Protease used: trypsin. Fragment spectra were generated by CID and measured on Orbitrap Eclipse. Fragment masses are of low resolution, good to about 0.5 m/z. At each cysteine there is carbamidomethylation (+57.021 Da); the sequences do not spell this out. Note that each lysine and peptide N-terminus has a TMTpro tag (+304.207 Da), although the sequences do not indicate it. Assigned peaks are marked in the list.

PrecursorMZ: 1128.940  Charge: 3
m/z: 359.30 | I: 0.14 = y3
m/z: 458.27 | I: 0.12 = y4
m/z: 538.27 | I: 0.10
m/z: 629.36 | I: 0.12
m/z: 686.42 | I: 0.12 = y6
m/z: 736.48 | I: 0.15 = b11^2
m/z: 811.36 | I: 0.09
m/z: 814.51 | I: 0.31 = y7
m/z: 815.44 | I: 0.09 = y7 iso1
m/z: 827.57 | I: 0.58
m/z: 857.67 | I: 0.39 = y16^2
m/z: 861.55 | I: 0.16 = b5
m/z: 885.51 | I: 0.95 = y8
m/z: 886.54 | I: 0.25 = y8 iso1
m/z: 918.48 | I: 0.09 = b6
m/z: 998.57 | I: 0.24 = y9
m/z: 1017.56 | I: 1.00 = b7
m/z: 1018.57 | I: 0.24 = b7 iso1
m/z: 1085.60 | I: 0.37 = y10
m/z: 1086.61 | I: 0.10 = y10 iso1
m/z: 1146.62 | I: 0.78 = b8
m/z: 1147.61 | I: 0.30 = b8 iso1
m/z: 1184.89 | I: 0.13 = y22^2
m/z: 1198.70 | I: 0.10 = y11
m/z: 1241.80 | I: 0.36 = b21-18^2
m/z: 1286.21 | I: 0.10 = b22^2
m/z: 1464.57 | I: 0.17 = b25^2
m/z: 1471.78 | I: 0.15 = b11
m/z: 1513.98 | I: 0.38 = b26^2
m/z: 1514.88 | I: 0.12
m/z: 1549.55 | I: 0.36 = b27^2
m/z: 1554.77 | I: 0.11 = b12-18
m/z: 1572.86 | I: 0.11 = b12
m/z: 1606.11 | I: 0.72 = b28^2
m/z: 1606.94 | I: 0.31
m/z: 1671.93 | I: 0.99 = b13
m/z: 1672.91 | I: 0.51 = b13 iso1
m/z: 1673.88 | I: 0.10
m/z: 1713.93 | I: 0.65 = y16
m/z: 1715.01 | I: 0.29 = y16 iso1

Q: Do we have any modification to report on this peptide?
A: Negative.

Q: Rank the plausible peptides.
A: AWDLAGVEPDITVPMSEALSIAQDIVALR, 99%

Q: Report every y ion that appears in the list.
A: y3, y4, y6, y7, y8, y9, y10, y11, y16 and y22.